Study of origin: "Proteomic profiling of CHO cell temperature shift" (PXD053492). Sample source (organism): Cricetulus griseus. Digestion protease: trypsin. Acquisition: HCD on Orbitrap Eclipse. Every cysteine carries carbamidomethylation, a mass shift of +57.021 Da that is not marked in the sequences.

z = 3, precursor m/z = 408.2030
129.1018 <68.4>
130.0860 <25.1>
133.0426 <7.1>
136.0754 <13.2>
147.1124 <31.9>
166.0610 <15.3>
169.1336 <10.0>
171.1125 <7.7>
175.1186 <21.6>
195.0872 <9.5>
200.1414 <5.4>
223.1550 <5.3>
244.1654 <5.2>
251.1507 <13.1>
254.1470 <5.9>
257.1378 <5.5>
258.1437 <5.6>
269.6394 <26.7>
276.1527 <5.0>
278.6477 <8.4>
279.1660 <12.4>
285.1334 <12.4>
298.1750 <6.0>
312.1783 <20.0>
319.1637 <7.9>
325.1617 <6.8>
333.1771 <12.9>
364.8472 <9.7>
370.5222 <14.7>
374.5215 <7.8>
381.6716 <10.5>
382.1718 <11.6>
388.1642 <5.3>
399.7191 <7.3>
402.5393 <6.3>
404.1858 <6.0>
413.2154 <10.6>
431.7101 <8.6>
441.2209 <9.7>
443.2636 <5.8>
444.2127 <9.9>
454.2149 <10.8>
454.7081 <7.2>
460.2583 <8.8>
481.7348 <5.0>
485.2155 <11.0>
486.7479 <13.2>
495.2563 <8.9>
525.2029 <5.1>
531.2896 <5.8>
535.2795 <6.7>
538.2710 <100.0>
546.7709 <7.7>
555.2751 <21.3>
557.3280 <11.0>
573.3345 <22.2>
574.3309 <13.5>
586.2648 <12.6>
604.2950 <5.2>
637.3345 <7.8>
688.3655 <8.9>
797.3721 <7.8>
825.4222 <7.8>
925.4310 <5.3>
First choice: TPVQCVPEHR (confidence 99%)
PTMs: only the fixed ones
Elemental formula: C51H83N17O16S
Bond coverage: 8 of 9
Precursor neutral mass: 1221.587 Da
Annotation:
175.1186,y1
312.1783,y2
441.2209,y3
538.2710,y4
269.6394,y4^2
637.3345,y5
797.3721,y6
925.4310,y7
374.5215,y9^3
298.1750,b3
586.2648,b5
454.2149,y7-H2O^2
454.7081,y7-NH3^2
171.1125,a2
388.1642,internal VQC
485.2155,internal PVQC
133.0426,C(cam) immonium